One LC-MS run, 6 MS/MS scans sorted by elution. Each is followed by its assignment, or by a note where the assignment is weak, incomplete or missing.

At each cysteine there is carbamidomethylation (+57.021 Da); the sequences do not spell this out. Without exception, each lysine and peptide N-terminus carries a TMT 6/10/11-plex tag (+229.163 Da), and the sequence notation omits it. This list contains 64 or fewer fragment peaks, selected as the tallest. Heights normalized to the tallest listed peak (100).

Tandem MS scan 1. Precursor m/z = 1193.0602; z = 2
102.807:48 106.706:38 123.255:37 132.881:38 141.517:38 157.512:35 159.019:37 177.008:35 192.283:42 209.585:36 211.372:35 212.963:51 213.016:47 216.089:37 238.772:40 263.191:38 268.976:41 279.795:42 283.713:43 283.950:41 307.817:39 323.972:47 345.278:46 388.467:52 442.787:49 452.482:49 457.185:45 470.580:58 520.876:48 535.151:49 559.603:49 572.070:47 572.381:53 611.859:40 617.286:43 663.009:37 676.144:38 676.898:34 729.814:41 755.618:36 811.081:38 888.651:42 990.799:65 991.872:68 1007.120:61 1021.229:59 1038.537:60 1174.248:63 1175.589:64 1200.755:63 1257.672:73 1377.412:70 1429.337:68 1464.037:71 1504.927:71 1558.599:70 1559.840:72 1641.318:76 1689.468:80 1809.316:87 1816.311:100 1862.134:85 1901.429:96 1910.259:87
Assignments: no assignments
Potential peptides: unassigned

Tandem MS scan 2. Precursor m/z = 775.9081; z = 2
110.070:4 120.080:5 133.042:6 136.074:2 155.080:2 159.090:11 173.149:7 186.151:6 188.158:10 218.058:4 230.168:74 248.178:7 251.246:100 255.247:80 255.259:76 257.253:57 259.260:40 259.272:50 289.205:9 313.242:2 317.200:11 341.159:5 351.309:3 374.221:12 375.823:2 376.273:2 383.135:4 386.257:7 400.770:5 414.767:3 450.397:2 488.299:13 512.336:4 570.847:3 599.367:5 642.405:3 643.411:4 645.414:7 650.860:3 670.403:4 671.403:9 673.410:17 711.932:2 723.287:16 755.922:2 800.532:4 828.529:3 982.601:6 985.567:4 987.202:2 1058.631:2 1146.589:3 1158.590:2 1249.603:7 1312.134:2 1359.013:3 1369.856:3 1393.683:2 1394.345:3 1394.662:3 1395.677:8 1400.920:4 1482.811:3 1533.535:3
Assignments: y3 +CGF = 383.135; y6 +PGW = 723.287; b1 +S = 317.200; b2 +G = 374.221; b4 +PK = 828.529; b6 +PG = 982.601; a1 = 289.205; a4 = 800.532; F immonium = 120.080; C(cam) immonium = 133.042; W immonium = 159.090; tag ion = 230.168
Potential peptides:
  SGPKPGWCGF | 70%

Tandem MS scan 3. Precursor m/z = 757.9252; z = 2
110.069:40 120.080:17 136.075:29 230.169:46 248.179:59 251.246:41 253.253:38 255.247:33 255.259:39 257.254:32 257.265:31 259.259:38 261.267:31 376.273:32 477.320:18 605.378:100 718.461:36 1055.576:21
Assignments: no assignments
Potential peptides: not identified

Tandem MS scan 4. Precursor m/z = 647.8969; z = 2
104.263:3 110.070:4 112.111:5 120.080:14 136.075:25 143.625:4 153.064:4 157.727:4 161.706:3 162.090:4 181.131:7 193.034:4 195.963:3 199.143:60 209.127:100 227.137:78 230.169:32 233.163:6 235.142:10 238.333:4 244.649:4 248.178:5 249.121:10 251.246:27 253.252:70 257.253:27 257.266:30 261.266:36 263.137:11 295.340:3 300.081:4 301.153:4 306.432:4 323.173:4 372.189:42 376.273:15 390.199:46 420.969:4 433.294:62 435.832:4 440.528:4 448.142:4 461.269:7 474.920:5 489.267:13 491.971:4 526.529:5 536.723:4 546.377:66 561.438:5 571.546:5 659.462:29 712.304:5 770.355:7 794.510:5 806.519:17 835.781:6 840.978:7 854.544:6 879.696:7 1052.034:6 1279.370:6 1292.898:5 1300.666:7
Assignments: y1 +K = 376.273; y2 +G = 433.294; y3 +L = 546.377; y4 +I = 659.462; b1 +C = 390.199; b2 +V = 489.267; a2 = 461.269; F immonium = 120.080; tag ion = 230.169
Potential peptides:
  CVFILGK | 85%

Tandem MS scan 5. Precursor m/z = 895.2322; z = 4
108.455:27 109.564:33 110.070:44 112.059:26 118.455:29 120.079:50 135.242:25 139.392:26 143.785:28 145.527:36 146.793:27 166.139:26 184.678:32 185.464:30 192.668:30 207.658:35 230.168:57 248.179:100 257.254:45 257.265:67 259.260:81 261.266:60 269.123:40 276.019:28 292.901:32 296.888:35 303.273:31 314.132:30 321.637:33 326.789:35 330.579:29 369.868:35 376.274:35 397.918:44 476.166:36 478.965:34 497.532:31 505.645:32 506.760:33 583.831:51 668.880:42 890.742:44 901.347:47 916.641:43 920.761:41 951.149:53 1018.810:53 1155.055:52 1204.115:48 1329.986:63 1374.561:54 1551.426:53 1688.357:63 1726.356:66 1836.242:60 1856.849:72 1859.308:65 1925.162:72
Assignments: no assignments
Potential peptides: no confident match

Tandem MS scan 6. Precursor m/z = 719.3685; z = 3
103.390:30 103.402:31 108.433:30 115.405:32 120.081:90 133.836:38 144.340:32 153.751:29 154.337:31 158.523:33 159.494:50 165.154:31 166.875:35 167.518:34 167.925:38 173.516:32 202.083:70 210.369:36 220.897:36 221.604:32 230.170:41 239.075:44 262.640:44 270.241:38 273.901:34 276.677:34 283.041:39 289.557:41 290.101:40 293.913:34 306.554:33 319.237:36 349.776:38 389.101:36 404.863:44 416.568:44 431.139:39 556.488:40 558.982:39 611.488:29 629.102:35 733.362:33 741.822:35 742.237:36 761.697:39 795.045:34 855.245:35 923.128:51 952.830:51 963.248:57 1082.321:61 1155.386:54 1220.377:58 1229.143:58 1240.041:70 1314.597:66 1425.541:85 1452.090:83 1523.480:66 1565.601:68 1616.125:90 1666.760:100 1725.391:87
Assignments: no assignments
Potential peptides: unknown

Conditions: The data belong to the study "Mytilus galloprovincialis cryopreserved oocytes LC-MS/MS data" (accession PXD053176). Sample source (organism): Mytilus galloprovincialis. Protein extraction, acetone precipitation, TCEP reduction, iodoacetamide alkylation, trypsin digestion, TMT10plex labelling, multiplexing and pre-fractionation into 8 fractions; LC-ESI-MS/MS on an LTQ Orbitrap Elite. Sample details: material: oocytes; multiplexed conditions: seawater control, DMSO 1.5 M, ethylene glycol 1.5 M, each cryoprotectant with flash freezing or monitored slow freezing; fraction: 7. Proteolytic enzyme: trypsin. These spectra were measured on LTQ Orbitrap Elite.